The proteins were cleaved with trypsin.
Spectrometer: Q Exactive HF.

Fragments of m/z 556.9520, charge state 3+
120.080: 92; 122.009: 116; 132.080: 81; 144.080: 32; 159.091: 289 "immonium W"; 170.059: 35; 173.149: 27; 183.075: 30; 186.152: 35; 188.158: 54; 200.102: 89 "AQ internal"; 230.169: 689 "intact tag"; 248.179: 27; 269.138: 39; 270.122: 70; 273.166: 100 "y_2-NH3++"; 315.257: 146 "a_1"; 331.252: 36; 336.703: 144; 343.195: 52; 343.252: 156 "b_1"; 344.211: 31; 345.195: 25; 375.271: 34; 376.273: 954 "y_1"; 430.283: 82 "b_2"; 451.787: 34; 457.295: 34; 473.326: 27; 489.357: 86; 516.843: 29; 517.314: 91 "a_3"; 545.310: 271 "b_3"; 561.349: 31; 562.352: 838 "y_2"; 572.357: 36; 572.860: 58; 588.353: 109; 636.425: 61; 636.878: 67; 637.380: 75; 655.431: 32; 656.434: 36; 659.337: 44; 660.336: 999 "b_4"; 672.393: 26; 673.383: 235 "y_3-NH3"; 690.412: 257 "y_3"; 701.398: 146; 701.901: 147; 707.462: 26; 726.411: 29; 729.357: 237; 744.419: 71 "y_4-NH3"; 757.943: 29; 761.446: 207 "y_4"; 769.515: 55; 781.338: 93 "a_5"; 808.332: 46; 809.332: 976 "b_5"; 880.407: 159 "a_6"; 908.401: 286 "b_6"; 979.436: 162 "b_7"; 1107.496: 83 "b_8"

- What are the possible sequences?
  (+229.16)-ISDDC(+45.99)VAQWK(+229.16) (confident)

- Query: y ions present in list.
  y1, y2, y3 and y4.

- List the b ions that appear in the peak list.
  b1, b2, b3, b4, b5, b6, b7 and b8.